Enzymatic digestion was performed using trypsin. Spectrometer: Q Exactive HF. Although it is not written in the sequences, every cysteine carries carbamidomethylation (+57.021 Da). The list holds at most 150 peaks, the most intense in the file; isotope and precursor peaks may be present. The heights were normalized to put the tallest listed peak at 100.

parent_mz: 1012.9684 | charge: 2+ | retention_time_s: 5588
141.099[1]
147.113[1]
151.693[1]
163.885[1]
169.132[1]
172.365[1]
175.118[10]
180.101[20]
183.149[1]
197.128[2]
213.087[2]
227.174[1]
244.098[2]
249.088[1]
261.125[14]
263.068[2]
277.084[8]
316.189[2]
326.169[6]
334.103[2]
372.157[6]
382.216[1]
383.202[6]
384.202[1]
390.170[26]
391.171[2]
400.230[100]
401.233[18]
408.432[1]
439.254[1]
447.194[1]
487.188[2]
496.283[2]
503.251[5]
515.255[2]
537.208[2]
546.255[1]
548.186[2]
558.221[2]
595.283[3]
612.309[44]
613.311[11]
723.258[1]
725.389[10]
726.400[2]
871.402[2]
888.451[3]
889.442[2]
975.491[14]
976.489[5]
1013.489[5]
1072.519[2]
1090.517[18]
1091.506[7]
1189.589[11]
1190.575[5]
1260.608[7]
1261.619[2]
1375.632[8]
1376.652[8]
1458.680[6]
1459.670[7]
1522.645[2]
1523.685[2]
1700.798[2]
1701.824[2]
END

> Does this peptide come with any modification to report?
Yes - oxidation on M2 and oxidation on M5.

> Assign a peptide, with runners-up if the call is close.
IM(ox)ELM(ox)DAVDSYIPDPQR
Match probability: 0.99

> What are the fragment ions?
175.118 -> y1, 197.128 -> b2-CH4SO, 213.087 -> int PD, 249.088 -> int M(ox)E-CO, 261.125 -> b2, 263.068 -> int M(ox)D, 277.084 -> int M(ox)E, 326.169 -> b3-CH4SO, 334.103 -> int M(ox)DA, 372.157 -> b3-H2O, 382.216 -> y3-H2O, 383.202 -> y3-NH3, 384.202 -> y3-NH3 13C, 390.170 -> b3, 391.171 -> b3 13C, 400.230 -> y3, 401.233 -> y3 13C, 439.254 -> b4-CH4SO, 447.194 -> int LM(ox)DA, 503.251 -> b4, 515.255 -> y4, 537.208 -> int M(ox)ELM(ox), 595.283 -> y10^2, 612.309 -> y5, 613.311 -> y5 13C, 725.389 -> y6, 726.400 -> y6 13C, 871.402 -> y7-NH3, 888.451 -> y7, 889.442 -> y7 13C, 975.491 -> y8, 976.489 -> y8 13C, 1072.519 -> y9-H2O, 1090.517 -> y9, 1091.506 -> y9 13C, 1189.589 -> y10, 1190.575 -> y10 13C, 1260.608 -> y11, 1261.619 -> y11 13C, 1375.632 -> y12, 1376.652 -> y12 13C, 1458.680 -> y13-CH4SO, 1459.670 -> y13-CH4SO 13C, 1522.645 -> y13, 1700.798 -> y15-CH4SO, 1701.824 -> y15-CH4SO 13C

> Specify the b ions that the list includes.
b2, b3 and b4.

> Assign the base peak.
The peak at m/z 400.230 is the ion y3, which here means the last 3 residues (PQR), charge 1+.

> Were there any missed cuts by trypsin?
The peptide contains none.

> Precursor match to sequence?
A theoretical m/z of 1012.9688 puts the error at -0.4 ppm.